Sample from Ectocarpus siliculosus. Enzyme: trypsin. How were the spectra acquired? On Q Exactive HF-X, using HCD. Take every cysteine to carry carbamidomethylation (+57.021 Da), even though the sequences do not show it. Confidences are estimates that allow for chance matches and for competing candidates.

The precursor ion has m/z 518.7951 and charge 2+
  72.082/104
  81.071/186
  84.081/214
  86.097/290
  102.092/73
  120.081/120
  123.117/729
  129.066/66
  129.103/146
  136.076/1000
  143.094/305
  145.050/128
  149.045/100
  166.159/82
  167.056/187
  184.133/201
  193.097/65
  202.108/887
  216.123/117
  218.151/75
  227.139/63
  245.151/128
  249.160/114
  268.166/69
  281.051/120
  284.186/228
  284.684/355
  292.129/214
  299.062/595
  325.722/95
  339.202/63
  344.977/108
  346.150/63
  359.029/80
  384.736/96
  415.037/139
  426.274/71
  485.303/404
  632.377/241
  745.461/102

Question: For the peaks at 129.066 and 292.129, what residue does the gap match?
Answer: Spacing 163.063 -> tyrosine (Y), residue mass 163.063.

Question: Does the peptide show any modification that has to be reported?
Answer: Nope.

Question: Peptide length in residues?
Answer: Residue count: 10.

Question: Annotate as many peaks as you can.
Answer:
m/z 218.15: y2 +AK
m/z 485.30: y5 +PGI
m/z 632.38: y6 +F
m/z 745.46: y7 +L
m/z 129.07: b2 +AG
m/z 292.13: b3 +Y
m/z 129.10: y1-H2O
m/z 268.17: internal PGI
m/z 339.20: internal PGIA
m/z 84.08: immonium K-NH3
m/z 86.10: immonium L/I
m/z 120.08: immonium F
m/z 136.08: immonium Y

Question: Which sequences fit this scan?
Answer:
- AGYLFPGIAK	very high, 99%

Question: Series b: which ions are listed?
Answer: b2 and b3.

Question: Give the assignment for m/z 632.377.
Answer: m/z 632.377, ion y6, the last 6 residues (FPGIAK), charge 1+.

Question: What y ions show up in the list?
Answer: y2, y5, y6 and y7.